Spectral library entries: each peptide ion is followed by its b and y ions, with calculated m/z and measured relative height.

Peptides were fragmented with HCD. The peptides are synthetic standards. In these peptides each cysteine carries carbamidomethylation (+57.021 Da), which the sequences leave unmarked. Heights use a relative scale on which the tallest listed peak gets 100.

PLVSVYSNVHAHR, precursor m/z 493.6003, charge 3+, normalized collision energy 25
175.119	6	y1
211.144	42	b2
260.641	3	y4^2+
310.175	1	y5^2+
310.213	13	b3
312.178	5	y2
383.215	9	y3
397.245	1	b4
410.712	6	y7^2+
492.244	20	y8^2+
496.313	1	b5
520.274	13	y4
541.778	12	y9^2+
585.294	65	y10^2+
619.342	2	y5
634.828	100	y11^2+
652.841	1	b12^2+
691.370	24	y12^2+
733.385	2	y6
820.417	8	y7
860.451	1	b8
959.520	1	b9
983.481	7	y8
1169.581	2	y10

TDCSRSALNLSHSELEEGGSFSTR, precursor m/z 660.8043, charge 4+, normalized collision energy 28
175.119	14	y1
217.082	14	b2
255.637	6	y4^2+
276.167	8	y2
299.153	6	y5^2+
327.664	4	y6^2+
363.199	59	y3
389.661	9	b7^2+
446.203	3	b8^2+
485.217	4	y9^2+
503.225	4	b9^2+
510.267	46	y4
520.235	12	b14^3+
559.767	4	b10^2+
597.299	26	y5
600.944	9	b16^3+
620.246	4	b5
645.313	6	y18^3+
654.321	54	y6
662.966	4	b18^3+
671.812	13	b12^2+
711.342	62	y7
715.328	6	b13^2+
718.326	4	y13^2+
778.315	13	b7
779.849	66	b14^2+
789.017	3	b22^3+
808.712	24	y22^3+
818.384	8	y15^2+
836.391	87	b15^2+
840.385	31	y8
875.406	6	y16^2+
891.399	10	b8
900.913	100	b16^2+
965.434	29	b17^2+
969.427	5	y9
993.945	13	b18^2+
1005.442	6	b9
1022.455	13	b19^2+
1065.971	5	b20^2+
1118.526	6	b10
1342.617	3	b12

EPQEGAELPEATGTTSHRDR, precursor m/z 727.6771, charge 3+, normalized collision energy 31
175.119	13	y1
227.103	5	b2
355.161	3	b3
465.231	3	y8^2+
484.204	2	b4
515.755	3	y9^2+
541.225	1	b5
551.273	9	y10^2+
615.795	3	y11^2+
664.321	82	y12^2+
720.863	43	y13^2+
785.384	47	y14^2+
820.903	30	y15^2+
849.414	100	y16^2+
913.935	40	y17^2+
977.964	13	y18^2+

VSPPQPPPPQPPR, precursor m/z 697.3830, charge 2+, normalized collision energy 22
187.108	1	b2
284.160	1	b3
369.224	1	y3
381.213	1	b4
394.724	1	y7^2+
443.251	1	y8^2+
507.280	1	y9^2+
509.272	6	b5
555.806	1	y10^2+
604.333	100	y11^2+
606.325	1	b6
647.849	3	y12^2+
691.389	1	y6
788.441	1	y7
885.494	11	y8
1013.553	1	y9
1025.542	1	b10
1110.605	2	y10
1207.658	1	y11

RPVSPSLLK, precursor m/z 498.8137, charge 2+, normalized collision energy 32
147.113	90	y1
260.197	44	y2
312.677	6	b6^2+
353.230	7	b3
440.262	4	b4
557.366	5	y5
624.346	38	b6
737.430	100	b7
840.519	10	y8
850.515	51	b8

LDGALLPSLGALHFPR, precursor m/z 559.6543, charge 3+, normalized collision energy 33
229.118	22	b2
272.172	9	y2
286.140	20	b3
357.177	34	b4
419.240	9	y3
455.767	9	y8^2+
470.261	8	b5
499.283	6	y9^2+
547.809	100	y10^2+
556.299	14	y4
604.351	28	y11^2+
660.893	7	y12^2+
669.383	8	y5
740.420	9	y6
797.442	28	y7
910.526	13	y8
997.558	18	y9
1094.611	63	y10

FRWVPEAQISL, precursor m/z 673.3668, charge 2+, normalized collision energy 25
132.102	6	y1
219.134	48	y2
304.177	2	b2
332.218	12	y3
343.692	2	b5^2+
408.214	1	b6^2+
443.732	15	b7^2+
460.277	3	y4
490.256	1	b3
507.761	55	b8^2+
531.314	1	y5
564.303	30	b9^2+
589.325	65	b4
607.819	31	b10^2+
686.377	2	b5
757.409	32	y7
815.420	15	b6
886.457	21	b7
1014.516	100	b8
1127.600	48	b9
1214.632	2	b10

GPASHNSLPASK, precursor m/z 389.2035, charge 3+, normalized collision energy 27
147.113	11	y1
155.081	22	b2
201.621	23	y4^2+
225.608	2	b5^2+
226.119	3	b3
234.145	33	y2
282.630	2	b6^2+
305.182	12	y3
326.146	7	b7^2+
382.688	2	b8^2+
402.235	100	y4
427.230	36	y8^2+
450.210	3	b5
470.746	23	y9^2+
506.265	79	y10^2+
515.319	9	y5
554.791	8	y11^2+
602.351	10	y6
651.284	14	b7
716.394	16	y7
764.369	4	b8

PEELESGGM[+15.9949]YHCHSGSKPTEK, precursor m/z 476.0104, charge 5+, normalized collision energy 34
147.113	15	y1
227.103	51	b2
237.632	7	y4^2+
276.155	6	y2
345.195	1	y6^2+
356.145	100	b3
373.706	2	y7^2+
377.203	6	y3
377.513	1	y10^3+
417.222	8	y8^2+
423.200	4	y11^3+
469.229	56	b4
474.256	26	y4
477.554	7	y12^3+
485.751	4	y9^2+
526.566	3	y13^3+
545.573	11	y14^3+
564.580	25	y15^3+
565.767	10	y10^2+
593.591	15	y16^3+
598.272	10	b5
602.351	2	y5
634.296	15	y11^2+
689.383	3	y6
715.828	10	y12^2+
746.404	10	y7
817.856	3	y14^2+
833.436	11	y8
846.367	2	y15^2+
970.495	3	y9
1130.526	2	y10

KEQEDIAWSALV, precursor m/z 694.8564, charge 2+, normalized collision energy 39
118.086	13	y1
231.170	73	y2
258.145	4	b2
302.207	2	y3
372.182	3	b6^2+
386.203	11	b3
407.701	8	b7^2+
500.740	4	b8^2+
515.246	12	b4
544.256	5	b9^2+
630.273	54	b5
743.357	60	b6
814.394	100	b7
1000.473	13	b8
1087.505	6	b9
1158.543	12	b10

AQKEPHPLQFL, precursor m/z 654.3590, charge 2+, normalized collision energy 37
132.102	52	y1
200.103	84	b2
279.170	52	y2
346.180	16	b6^2+
394.706	16	b7^2+
451.248	23	b8^2+
457.241	62	b4
515.277	20	b9^2+
617.366	100	y5
691.352	85	b6
754.425	21	y6
851.477	69	y7
901.489	24	b8
1029.548	27	b9
1108.615	55	y9

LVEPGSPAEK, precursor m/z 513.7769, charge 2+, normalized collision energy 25
147.113	2	y1
213.160	64	b2
276.155	1	y2
294.653	2	y6^2+
342.202	29	b3
343.179	14	y7^2+
347.193	1	y3
407.701	10	y8^2+
444.245	23	y4
457.235	2	y9^2+
531.277	1	y5
583.309	1	b6
588.299	9	y6
685.352	100	y7
814.394	52	y8
880.441	1	b9
913.463	4	y9

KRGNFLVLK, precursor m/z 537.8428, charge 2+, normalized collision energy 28
147.113	90	y1
260.197	61	y2
285.203	6	b2
358.714	19	b6^2+
359.265	10	y3
408.248	39	b7^2+
464.790	23	b8^2+
473.795	8	y8^2+
603.336	6	b5
716.420	29	b6
790.482	5	y7
815.489	100	b7
928.573	54	b8
946.583	9	y8